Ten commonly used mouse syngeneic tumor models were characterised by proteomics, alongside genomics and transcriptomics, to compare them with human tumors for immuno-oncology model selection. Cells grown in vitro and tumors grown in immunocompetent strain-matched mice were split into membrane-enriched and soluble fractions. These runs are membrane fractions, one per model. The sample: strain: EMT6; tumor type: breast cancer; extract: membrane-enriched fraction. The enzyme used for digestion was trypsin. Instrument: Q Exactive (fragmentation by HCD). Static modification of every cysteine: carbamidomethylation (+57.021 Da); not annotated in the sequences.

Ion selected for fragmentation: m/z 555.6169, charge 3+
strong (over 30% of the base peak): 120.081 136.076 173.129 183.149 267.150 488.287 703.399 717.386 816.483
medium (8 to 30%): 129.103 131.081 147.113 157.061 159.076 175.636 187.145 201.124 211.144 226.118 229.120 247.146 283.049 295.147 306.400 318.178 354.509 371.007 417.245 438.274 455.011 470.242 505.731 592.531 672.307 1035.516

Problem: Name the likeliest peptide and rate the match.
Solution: SDPICVLYTQAVGNK
Chance of being right: 0.99

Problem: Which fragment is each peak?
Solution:
129.103: y1-H2O
131.081: y2++
136.076: Imm-Y
147.113: y1
318.178: y3
417.245: y4
470.242: int PICV
488.287: y5
672.307: b6
717.386: y7